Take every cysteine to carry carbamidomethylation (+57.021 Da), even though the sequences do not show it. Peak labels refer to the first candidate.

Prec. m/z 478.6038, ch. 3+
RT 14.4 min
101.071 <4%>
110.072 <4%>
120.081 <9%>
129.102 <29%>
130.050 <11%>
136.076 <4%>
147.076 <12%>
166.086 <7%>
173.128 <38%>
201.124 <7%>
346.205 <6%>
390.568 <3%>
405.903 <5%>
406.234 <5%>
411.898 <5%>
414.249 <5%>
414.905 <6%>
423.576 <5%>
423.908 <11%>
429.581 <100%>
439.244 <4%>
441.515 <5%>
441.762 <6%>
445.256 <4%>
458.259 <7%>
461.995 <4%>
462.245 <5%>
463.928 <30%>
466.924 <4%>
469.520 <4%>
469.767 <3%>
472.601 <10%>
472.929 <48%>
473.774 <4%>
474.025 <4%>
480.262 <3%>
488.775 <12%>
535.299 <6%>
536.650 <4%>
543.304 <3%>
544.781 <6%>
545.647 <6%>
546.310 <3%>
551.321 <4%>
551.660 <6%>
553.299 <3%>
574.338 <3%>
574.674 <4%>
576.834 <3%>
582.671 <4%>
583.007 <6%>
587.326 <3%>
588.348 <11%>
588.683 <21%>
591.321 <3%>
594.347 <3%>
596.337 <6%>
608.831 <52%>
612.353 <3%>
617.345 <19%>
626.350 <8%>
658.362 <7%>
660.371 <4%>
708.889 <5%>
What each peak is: y1 +F = 166.086 | y5 = 535.299 | y6^2 +R = 346.205 | y8^2 +RE = 488.775 | y9^2 +E = 553.299 | y10^2 +K = 617.345 | y10^3 = 411.898 | b2 +TV = 201.124 | b4 +KE = 458.259 | y8-NH3^2 = 480.262 | y9-NH3^2 = 544.781 | y10-NH3^2 = 608.831 | y11-NH3^2 = 658.362 | b11-NH3^2 = 626.350 | a2 = 173.128 | parent-H2O^3 = 472.601 | parent-NH3^3 = 472.929 | KER internal = 414.249 | immonium F = 120.081
Best hit: TVKERERARAAF
Est. probability: 99%
Modifications: none | Molecular formula: C61H104N22O18 | Calculated mass: 1432.7899 Da | Error: -0.2 ppm | Backbone bonds with an ion: 6 of 11 | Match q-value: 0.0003 | From protein: PHD finger protein 24 (PHF24, Q9UPV7) | Protein positions: 291-302 | Measured neutral mass: 1432.790 Da | Residues whose order the peaks leave open: T1-V2, R5-E6, A8-A11

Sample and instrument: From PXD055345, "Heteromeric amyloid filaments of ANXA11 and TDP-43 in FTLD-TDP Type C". The sample was sourced from Homo sapiens. Sarkosyl-insoluble filaments were extracted from cortex of individuals with FTLD-TDP Type C and analysed by chymotryptic peptide mass spectrometry. The aim was to identify the proteins that make up the filaments, including ANXA11 together with TDP-43. Runs are STAGE-tip peptide fractions from two individuals. Digestion of the proteins employed chymotrypsin. Instrument: Q Exactive Plus (fragmentation by HCD).